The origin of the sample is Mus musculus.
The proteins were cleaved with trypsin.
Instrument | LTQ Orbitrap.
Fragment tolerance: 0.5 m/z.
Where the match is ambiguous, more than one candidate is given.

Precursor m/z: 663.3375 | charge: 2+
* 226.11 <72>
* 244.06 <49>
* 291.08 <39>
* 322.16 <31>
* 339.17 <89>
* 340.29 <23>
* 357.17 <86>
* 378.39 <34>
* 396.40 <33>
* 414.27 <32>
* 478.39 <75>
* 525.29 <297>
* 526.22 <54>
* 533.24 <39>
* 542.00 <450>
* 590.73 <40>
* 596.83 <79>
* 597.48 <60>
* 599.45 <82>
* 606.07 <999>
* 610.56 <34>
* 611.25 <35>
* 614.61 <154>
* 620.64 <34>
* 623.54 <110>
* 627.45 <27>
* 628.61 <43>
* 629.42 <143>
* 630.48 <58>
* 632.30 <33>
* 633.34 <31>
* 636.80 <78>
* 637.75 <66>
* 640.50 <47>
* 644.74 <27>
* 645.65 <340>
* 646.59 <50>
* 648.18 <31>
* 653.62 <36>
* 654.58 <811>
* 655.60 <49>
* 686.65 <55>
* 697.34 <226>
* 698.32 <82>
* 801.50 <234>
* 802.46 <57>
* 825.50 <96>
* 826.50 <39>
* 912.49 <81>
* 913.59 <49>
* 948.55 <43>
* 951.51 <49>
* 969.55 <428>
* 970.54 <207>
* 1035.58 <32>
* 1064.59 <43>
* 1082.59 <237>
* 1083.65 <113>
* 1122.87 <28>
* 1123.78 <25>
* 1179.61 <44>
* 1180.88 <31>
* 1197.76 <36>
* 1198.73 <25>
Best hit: DKLGSKGDFSSGK
Estimated probability: 0.99
Not ruled out: nothing close
Formula: C56H92N16O21
Precursor mass error: -1.4 ppm
Intensity explained: 74%
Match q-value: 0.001
Species: Mus musculus
Order not shown by the fragments: G7-D8, S11-G12
Peak assignments: b2-H2O at 226.11 | b2 at 244.06 | y3 at 291.08 | b3-H2O at 339.17 | b3 at 357.17 | y4 at 378.39 | b4-H2O at 396.40 | b4 at 414.27 | y5 at 525.29 | y5 13C at 526.22 | y11^2 at 542.00 | y12^2 at 606.07 | b6 at 629.42 | b6 13C at 630.48 | precursor-H2O^2 at 654.58 | y7 at 697.34 | y7 13C at 698.32 | b8 at 801.50 | b8 13C at 802.46 | y8 at 825.50 | y8 13C at 826.50 | y9 at 912.49 | y9 13C at 913.59 | b9 at 948.55 | y10-H2O at 951.51 | y10 at 969.55 | y10 13C at 970.54 | b10 at 1035.58 | y11-H2O at 1064.59 | y11 at 1082.59 | y11 13C at 1083.65 | b12 at 1179.61